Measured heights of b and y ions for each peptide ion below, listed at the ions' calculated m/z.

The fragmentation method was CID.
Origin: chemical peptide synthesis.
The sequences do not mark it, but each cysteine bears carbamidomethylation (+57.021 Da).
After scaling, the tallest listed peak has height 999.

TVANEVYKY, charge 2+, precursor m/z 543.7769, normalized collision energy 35
182.081 220 y1
201.123 200 b2
272.160 40 b3
310.176 210 y2
386.203 20 b4
443.719 50 y7 2+
453.240 260 b8 2+
473.239 140 y3
515.246 60 b5
572.308 70 y4
614.314 80 b6
701.350 40 y5
777.378 250 b7
815.393 130 y6
886.430 999 y7
905.473 649 b8

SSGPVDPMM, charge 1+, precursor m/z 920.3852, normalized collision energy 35
281.099 20 y2
329.146 10 b4
378.152 440 y3
428.214 60 b5
493.179 350 y4
543.241 999 b6
640.294 60 b7
689.300 380 y6
746.321 859 y7
771.334 999 b8
833.353 20 y8

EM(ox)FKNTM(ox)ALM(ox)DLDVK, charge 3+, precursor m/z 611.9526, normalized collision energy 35
246.181 130 y2
276.628 20 b4 2+
277.085 20 b2
361.208 100 y3
368.681 70 y6 2+
384.173 10 b6 2+
425.223 140 y7 2+
457.691 20 b7 2+
460.742 110 y8 2+
474.292 90 y4
493.210 50 b8 2+
534.259 130 y9 2+
549.752 50 b9 2+
552.249 10 b4
584.783 629 y10 2+
589.319 270 y5
641.805 50 y11 2+
666.292 10 b5
680.783 60 b11 2+
705.852 160 y12 2+
736.355 999 y6
737.325 260 b12 2+
767.339 20 b6
779.386 400 y13 2+
794.838 110 b13 2+
844.372 60 b14 2+
849.439 240 y7
852.904 30 y14 2+
914.375 20 b7
920.476 260 y8
985.412 10 b8
1098.496 10 b9

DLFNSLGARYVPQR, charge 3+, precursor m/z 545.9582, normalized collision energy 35
229.118 132 b2
331.685 44 y5 2+
376.187 55 b3
400.230 230 y3
445.254 44 y7 2+
473.764 220 y8 2+
487.756 230 b9 2+
490.230 143 b4
499.299 33 y4
530.307 132 y9 2+
569.288 44 b10 2+
573.823 132 y10 2+
577.262 22 b5
618.822 176 b11 2+
630.844 318 y11 2+
662.362 44 y5
667.349 11 b12 2+
690.346 88 b6
704.378 999 y12 2+
731.378 11 b13 2+
760.920 44 y13 2+
974.505 33 b9

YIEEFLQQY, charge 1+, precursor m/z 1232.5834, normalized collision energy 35
406.197 60 b3
438.198 40 y3
535.240 100 b4
551.282 60 y4
682.308 230 b5
698.351 80 y5
795.392 390 b6
827.393 50 y6
923.451 619 b7
956.436 70 y7
1051.510 999 b8

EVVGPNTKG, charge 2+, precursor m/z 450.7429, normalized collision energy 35
204.134 20 y2
229.118 100 b2
258.642 40 y5 2+
287.153 50 y6 2+
305.182 40 y3
328.187 60 b3
336.687 819 y7 2+
385.208 30 b4
413.227 30 b8 2+
419.225 40 y4
516.278 200 y5
573.299 999 y6
672.367 320 y7

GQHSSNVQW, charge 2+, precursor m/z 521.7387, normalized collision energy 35
205.097 360 y1
323.146 20 b3
333.156 210 y2
355.664 50 b7 2+
410.178 70 b4
419.694 290 b8 2+
429.199 20 y7 2+
432.224 30 y3
493.228 20 y8 2+
497.210 20 b5
611.253 50 b6
633.299 10 y5
710.322 509 b7
720.331 20 y6
838.380 999 b8

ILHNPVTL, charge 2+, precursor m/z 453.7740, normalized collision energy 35
132.102 30 y1
227.175 10 b2
233.150 679 y2
337.703 70 b6 2+
364.234 30 b3
388.227 340 b7 2+
397.232 110 y7 2+
429.271 50 y4
478.277 70 b4
543.314 210 y5
575.330 20 b5
674.398 999 b6
680.373 20 y6
775.446 260 b7
793.457 10 y7

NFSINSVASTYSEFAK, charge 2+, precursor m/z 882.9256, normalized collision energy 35
262.119 40 b2
349.151 30 b3
365.218 50 y3
462.235 30 b4
494.261 50 y4
576.278 50 b5
581.293 140 y5
652.312 10 y12 2+
663.310 50 b6
708.854 20 y13 2+
744.356 340 y6
752.370 60 y14 2+
762.378 130 b7
825.904 40 y15 2+
833.415 130 b8
845.404 190 y7
920.447 40 b9
932.436 549 y8
1003.473 999 y9
1021.495 30 b10
1102.542 220 y10
1184.558 20 b11
1189.573 210 y11
1271.590 20 b12
1303.616 380 y12
1400.633 40 b13
1416.701 110 y13
1503.733 140 y14
1547.701 20 b14
1618.738 30 b15